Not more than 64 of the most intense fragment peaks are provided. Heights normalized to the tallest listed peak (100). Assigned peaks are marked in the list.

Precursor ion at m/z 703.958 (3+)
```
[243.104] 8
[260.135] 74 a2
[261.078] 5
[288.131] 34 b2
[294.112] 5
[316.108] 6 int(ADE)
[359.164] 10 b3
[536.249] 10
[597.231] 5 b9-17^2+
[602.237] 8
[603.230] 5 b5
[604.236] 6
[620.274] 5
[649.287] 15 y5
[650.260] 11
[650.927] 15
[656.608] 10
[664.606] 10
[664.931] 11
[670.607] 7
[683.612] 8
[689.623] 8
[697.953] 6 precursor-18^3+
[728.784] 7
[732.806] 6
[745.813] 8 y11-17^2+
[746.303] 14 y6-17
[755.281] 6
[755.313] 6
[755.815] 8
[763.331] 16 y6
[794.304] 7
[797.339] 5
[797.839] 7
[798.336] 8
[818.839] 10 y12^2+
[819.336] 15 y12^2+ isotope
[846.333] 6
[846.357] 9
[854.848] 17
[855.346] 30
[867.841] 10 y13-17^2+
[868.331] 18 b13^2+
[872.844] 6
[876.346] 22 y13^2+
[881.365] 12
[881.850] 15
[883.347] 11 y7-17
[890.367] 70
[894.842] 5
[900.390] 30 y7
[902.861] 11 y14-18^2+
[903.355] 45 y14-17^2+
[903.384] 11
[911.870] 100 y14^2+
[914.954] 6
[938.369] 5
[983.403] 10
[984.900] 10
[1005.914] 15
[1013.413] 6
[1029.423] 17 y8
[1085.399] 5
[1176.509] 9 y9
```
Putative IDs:
1) TWADEC[+57.0215]K[+43.0058]FEHNNC[+57.0215]LDK (0.80)
2) anything else (0.20)
Measured neutral mass: 2108.852 Da

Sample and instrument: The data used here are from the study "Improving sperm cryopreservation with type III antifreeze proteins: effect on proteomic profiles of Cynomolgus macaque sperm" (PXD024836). Proteins were subjected to digestion with trypsin. These spectra were measured on timsTOF Pro.